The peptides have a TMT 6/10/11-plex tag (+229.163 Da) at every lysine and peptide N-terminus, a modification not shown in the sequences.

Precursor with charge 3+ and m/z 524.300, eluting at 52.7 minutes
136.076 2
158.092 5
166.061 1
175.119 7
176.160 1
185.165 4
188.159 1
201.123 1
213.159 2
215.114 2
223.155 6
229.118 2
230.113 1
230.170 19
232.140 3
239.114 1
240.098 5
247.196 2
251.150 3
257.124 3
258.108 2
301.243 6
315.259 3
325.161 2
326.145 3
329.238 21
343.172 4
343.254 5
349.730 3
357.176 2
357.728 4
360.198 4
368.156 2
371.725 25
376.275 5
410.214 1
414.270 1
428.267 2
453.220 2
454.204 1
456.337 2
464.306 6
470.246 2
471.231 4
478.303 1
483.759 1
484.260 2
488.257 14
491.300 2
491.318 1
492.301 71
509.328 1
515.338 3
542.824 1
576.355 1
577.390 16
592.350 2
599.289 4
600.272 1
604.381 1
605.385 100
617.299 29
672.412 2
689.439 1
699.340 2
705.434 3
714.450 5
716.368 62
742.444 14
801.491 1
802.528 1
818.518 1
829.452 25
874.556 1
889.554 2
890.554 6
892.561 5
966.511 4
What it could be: {"VYIHIVEQQGR": "99%"}
Modified residues: only the fixed ones | Elemental formula: C68[13C]4H116N19[15N]O19 | Monoisotopic mass: 1569.8830 Da | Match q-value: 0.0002 | Protein match: Vinculin (Vinc, O46037) | Location: 210-220 | Protein's organism: Drosophila melanogaster | Neutral mass: 1569.878 Da
Annotated peaks:
ion	m/z
y1	175.119
y2	232.140
y3	360.198
y4	488.257
y5	617.299
y6	716.368
y7	829.452
y8	966.511
y8^2	483.759
b1	329.238
b2	492.301
b3	605.385
b4	742.444
b4^2	371.725
b5^2	428.267
y1-NH3	158.092
y2-NH3	215.114
y3-NH3	343.172
y4-H2O	470.246
y4-NH3	471.231
y5-H2O	599.289
y5-NH3	600.272
y6-NH3	699.340
a1	301.243
a2	464.306
a3	577.390
a4	714.450
internal-IV-CO	185.165
internal-VE-CO	201.123
internal-IV	213.159
internal-IH-CO	223.155
internal-VE	229.118
internal-EQ-CO	230.113
internal-EQ-H2O	240.098
internal-IH	251.150
internal-QQ	257.124
internal-EQ	258.108
internal-VEQ	357.176
immonium Y	136.076
intact tag	230.170

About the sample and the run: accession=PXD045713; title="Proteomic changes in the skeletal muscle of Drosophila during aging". Taxon: Drosophila melanogaster. Conditions of this sample: run type: fraction series; strain: w1118; material: thorax (skeletal muscle), male; mixed conditions: age 1 week and 8 weeks; fraction: 2. Digestion of the proteins employed trypsin. Instrument used: Orbitrap Fusion. Fragmentation used: HCD.